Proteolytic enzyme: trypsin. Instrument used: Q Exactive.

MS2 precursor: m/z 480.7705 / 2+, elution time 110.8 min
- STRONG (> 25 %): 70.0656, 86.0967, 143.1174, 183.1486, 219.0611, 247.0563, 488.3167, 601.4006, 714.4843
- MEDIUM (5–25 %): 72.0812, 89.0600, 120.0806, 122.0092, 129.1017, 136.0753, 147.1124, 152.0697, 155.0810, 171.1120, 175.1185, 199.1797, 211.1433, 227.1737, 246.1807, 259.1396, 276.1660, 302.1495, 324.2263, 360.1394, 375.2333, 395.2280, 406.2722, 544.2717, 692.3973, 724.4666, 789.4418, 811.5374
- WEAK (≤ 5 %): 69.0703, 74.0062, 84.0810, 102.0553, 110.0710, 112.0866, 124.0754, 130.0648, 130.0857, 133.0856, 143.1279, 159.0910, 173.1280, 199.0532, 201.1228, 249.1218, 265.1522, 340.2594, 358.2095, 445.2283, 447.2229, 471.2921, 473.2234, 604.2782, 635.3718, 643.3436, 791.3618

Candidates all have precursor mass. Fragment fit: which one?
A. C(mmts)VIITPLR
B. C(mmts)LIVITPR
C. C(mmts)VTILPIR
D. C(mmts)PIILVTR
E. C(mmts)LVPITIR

C(mmts)PIILVTR, candidate D. Matched ions (b and y): 3 for A, 3 for B, 3 for C, 11 for D and 3 for E.

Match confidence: very high
Ions assigned:
70.0656,imm(P)
72.0812,imm(V)
86.0967,imm(L/I)
112.0866,imm(R-NH3)
122.0092,a1
173.1280,internal-VT-CO
175.1185,y1
183.1486,internal-PI-CO
199.1797,internal-II-CO
201.1228,internal-VT
211.1433,internal-PI
219.0611,a2
227.1737,internal-II
247.0563,b2
259.1396,y2-NH3
276.1660,y2
324.2263,internal-PII
340.2594,internal-IIL
358.2095,y3-NH3
360.1394,b3
375.2333,y3
406.2722,y7^2+
445.2283,a4
471.2921,y4-NH3
473.2234,b4
488.3167,y4
601.4006,y5
714.4843,y6
811.5374,y7